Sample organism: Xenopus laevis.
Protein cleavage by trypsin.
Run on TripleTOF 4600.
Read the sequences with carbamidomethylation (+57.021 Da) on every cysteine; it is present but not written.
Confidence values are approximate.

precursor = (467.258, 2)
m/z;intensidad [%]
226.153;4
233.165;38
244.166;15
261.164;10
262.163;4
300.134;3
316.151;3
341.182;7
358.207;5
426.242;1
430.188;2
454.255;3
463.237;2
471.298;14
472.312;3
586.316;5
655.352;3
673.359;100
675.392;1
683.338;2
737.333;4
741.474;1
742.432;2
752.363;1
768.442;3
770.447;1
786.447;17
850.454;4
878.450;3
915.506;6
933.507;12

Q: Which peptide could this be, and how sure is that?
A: FLSDLNPK
Confidence in the match: 99%

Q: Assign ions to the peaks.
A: 233.165 is a2 | 244.166 is y2 | 261.164 is b2 | 341.182 is y3-NH3 | 358.207 is y3 | 471.298 is y4 | 586.316 is y5 | 655.352 is y6-H2O | 673.359 is y6 | 768.442 is y7-H2O | 786.447 is y7

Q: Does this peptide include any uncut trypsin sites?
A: There are none.

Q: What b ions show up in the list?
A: b2.

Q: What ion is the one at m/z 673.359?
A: Identity of m/z 673.359: y6 - the last 6 residues (SDLNPK), charge 1+.

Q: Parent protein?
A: Small ribosomal subunit protein mS29 (dap3.L, A0A8J1LJV2), residues 380 to 387 (other genes whose proteins hold it: 1).